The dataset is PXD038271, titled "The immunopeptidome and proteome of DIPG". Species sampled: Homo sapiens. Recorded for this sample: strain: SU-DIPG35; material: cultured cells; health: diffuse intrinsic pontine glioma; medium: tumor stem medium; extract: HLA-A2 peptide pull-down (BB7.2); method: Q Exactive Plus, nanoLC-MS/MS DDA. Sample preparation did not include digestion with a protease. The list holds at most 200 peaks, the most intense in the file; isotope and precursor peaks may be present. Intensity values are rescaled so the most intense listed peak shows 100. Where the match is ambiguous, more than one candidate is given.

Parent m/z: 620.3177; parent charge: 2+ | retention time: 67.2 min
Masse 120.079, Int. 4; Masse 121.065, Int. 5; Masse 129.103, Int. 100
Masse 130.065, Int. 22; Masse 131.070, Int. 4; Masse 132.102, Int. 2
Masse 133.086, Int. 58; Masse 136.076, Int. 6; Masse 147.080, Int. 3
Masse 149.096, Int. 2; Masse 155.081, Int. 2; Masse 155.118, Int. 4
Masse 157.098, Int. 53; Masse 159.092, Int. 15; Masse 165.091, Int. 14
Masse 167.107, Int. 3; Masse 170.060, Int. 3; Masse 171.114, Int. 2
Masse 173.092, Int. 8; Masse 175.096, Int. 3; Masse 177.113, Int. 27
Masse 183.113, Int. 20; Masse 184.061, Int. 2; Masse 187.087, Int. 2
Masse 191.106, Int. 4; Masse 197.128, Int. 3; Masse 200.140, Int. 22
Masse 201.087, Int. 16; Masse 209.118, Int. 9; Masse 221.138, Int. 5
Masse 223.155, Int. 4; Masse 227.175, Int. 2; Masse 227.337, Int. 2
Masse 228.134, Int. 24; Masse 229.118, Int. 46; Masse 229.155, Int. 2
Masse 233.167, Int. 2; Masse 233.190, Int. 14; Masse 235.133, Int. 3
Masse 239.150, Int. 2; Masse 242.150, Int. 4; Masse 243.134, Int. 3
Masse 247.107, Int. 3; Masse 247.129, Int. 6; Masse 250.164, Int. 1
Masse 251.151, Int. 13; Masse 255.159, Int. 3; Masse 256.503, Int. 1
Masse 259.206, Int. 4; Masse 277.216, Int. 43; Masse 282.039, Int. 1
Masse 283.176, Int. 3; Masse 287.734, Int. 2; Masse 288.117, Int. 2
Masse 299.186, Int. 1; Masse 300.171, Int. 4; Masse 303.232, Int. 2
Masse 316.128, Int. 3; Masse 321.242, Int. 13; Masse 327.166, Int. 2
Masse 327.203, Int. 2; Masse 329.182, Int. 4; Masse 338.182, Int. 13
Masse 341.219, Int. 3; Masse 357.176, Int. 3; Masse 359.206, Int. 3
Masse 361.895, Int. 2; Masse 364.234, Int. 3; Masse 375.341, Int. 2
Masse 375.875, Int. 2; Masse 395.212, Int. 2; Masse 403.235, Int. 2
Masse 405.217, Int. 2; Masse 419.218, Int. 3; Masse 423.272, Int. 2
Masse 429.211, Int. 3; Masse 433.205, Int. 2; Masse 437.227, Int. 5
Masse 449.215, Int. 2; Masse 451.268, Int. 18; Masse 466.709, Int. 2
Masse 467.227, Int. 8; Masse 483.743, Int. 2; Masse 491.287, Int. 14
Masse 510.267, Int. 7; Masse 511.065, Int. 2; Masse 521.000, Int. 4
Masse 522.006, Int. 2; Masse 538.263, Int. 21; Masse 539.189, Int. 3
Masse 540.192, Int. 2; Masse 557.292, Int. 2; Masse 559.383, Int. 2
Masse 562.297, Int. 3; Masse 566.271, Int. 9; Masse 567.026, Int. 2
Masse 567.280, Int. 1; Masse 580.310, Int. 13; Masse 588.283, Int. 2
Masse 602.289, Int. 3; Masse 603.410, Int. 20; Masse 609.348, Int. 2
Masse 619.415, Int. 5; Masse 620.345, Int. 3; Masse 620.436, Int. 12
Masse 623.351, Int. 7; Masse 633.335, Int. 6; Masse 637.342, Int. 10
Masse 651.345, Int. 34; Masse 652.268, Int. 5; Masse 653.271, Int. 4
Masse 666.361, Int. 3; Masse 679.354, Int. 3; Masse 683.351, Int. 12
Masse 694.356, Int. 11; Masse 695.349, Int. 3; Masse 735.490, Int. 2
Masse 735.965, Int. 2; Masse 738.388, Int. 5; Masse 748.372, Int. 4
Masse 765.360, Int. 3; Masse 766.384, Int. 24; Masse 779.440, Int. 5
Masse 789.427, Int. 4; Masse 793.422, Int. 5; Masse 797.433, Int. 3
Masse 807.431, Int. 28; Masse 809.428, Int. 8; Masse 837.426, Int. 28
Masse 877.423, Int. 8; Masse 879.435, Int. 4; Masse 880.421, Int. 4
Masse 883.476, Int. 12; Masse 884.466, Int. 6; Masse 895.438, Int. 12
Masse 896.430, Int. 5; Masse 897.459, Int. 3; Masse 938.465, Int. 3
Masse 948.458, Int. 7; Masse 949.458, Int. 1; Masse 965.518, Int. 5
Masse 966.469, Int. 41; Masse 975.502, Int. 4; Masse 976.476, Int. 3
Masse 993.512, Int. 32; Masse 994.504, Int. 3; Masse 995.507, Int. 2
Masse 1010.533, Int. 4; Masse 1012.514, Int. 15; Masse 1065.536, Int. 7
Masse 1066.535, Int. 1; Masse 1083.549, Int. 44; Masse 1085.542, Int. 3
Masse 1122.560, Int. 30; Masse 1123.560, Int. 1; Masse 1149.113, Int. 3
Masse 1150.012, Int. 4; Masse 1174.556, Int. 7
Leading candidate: GVAESIHLWEV - very high, 99%
Modified residues: none
Elemental formula: C57H86N14O17
Calculated mass: 1238.6295 Da
Mass error: -7.0 ppm
Share of listed intensity explained: 41%
Backbone bonds with an ion: 8 of 10
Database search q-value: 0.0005
Protein's organism: Homo sapiens
Residues the ladder does not order: G1-V2, S5-I6
Fragment assignments: 129.103: a2+, 157.098: b2+, 159.092: W immonium, 200.140: a3+, 228.134: b3+, 229.118: y2-H2O+, 247.129: y2+, 288.117: internal AES, 329.182: a4+, 338.182: internal SIH, 357.176: b4+, 364.234: internal IHL, 395.212: b8-H2O++, 429.211: internal LWE, 433.205: y3+, 437.227: internal HLW, 451.268: internal SIHL, 467.227: internal ESIH, 557.292: b6+, 566.271: internal HLWE, 567.280: internal HLWE 13C, 666.361: a7+, 683.351: y5+, 694.356: b7+, 779.440: a8+, 789.427: b8-H2O+, 807.431: b8+, 883.476: y7+, 965.518: a9+, 975.502: b9-H2O+, 993.512: b9+, 1012.514: y8+, 1065.536: y9-H2O+, 1066.535: y9-H2O+ 13C, 1083.549: y9+, 1122.560: b10+, 1123.560: b10+ 13C